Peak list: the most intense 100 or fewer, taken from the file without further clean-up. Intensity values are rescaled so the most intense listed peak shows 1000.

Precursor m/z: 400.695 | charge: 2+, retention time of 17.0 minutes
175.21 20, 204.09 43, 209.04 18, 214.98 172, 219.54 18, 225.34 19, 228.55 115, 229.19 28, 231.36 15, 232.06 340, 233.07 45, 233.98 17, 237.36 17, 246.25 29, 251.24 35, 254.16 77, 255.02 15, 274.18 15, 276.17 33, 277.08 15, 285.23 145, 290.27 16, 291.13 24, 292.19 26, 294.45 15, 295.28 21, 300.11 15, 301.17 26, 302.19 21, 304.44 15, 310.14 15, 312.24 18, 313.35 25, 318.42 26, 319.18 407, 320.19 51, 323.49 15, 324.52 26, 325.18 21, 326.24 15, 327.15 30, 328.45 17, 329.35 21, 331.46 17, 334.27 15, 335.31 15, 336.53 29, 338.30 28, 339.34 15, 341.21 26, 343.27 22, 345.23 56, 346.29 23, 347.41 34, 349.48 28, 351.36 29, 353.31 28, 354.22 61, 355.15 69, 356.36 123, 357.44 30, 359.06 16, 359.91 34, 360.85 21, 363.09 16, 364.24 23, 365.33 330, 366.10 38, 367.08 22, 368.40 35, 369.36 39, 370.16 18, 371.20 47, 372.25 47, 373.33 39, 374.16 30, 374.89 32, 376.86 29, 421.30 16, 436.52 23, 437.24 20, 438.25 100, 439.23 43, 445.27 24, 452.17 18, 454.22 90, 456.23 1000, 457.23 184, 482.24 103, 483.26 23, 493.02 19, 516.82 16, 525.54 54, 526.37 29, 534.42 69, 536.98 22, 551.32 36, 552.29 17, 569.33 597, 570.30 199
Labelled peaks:
319.18 y3
456.23 y4
228.55 y4²⁺
569.33 y5
365.33 y6²⁺
345.23 b3
482.24 b4
438.25 y4-H2O
356.36 y6-H2O²⁺
327.15 b3-H2O
204.09 a2
454.22 a4
232.06 b2 or y2
285.23 y5²⁺ or b5²⁺
457.23 y4 iso1
483.26 b4 iso1
570.30 y5 iso1
Interpretation: AC[+57.0215]IHSGR (confidence 99%)
Molecular formula: C31H53N13O10S
Calculated mass: 799.3759 Da
Cleavages seen: 4 of 6
Protein's organism: Trypanosoma cruzi
Observed mass: 799.375 Da
Residues the ladder does not order: S5-R7

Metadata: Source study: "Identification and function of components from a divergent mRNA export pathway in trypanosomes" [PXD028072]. The analysed material came from Trypanosoma cruzi Dm28c. Sample details: strain: Dm28c; genotype: wild type. For digestion, trypsin was used. Measured on LTQ Orbitrap XL ETD. Low-resolution MS/MS; allow 0.5 m/z on fragment masses.